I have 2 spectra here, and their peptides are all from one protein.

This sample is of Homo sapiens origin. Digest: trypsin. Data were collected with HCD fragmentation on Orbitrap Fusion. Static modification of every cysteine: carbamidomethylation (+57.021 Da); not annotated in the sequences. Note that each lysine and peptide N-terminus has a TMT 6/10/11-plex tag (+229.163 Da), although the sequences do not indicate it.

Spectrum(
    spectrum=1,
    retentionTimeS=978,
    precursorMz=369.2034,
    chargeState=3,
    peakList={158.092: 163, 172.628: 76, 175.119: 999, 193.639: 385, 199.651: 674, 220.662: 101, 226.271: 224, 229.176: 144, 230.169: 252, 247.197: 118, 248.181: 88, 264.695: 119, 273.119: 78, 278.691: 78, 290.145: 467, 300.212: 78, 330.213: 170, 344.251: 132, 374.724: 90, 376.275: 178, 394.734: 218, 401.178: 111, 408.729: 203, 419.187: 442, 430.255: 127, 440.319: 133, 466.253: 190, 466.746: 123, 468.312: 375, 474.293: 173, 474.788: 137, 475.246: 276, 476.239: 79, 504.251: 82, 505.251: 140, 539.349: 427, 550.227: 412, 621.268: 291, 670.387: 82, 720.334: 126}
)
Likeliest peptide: RVAMEDR
P(correct): 0.99
Interpreted peaks: {"y1": 175.119, "y2": 290.145, "y3": 419.187, "y4": 550.227, "y5": 621.268, "y6": 720.334, "b1 2+": 193.639, "b3 2+": 278.691, "b5 2+": 408.729, "y1-NH3": 158.092, "y2-NH3": 273.119, "y3-H2O": 401.178, "b2-NH3": 468.312, "b3-NH3": 539.349, "b4-NH3": 670.387, "tag ion": 230.169}

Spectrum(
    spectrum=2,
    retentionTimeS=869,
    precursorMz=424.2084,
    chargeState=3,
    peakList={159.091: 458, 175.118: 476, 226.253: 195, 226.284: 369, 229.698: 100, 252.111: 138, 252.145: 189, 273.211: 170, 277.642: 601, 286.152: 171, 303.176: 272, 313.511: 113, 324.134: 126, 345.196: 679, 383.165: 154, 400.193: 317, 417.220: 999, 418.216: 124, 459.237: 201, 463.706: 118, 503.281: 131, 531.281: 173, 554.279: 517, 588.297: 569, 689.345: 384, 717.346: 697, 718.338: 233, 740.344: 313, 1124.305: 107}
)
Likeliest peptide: DWGEHNQR
P(correct): 0.99
Interpreted peaks: {"y1": 175.118, "y2": 303.176, "y3": 417.220, "y4": 554.279, "y4 2+": 277.642, "y6": 740.344, "b1": 345.196, "b2": 531.281, "b3": 588.297, "b4": 717.346, "y2-NH3": 286.152, "y3-NH3": 400.193, "a2": 503.281, "a4": 689.345, "imm W": 159.091}

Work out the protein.
Scaffold attachment factor B2 (SAFB2, Q14151).

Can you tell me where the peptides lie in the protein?
RVAMEDR (747-753), DWGEHNQR (846-853).

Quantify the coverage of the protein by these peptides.
They account for 15 of the protein's 953 residues (2%).